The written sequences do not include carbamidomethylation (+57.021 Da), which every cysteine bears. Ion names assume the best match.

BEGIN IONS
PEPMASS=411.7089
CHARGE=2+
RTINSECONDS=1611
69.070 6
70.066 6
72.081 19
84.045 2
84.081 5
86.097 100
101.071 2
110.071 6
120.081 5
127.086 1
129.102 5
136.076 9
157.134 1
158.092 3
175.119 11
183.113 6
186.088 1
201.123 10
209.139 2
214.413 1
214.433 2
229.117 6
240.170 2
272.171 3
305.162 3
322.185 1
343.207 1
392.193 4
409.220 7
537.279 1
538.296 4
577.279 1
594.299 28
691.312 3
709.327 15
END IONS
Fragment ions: y1 175.119, y2 322.185, y3 409.220, y4 537.279, y5 594.299, y6 709.327, b2 229.117, y1-NH3 158.092, y2-NH3 305.162, y3-NH3 392.193, y5-NH3 577.279, y6-H2O 691.312, a2 201.123, int(GQ) 186.088, imm(Q-NH3) 84.045, imm(L/I) 86.097, imm(Q) 101.071, imm(F) 120.081
Top candidate: IDGQSFR
Confidence: very strong
Mods: none
Molecular formula: C35H55N11O12
Mass error: +0.1 ppm
Matched intensity: 72%
Bonds covered: 6 of 6
Protein's organism: Dreissena polymorpha
Precursor neutral mass: 821.403 Da

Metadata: The analysed material came from Dreissena polymorpha. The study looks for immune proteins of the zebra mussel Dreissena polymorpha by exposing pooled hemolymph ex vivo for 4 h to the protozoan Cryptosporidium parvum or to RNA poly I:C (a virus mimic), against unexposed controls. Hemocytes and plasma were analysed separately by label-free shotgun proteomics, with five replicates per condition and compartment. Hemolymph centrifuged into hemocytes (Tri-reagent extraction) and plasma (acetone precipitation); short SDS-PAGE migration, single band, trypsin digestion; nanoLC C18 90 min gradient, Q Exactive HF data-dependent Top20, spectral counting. Protein cleavage by trypsin. Acquired on Q Exactive HF.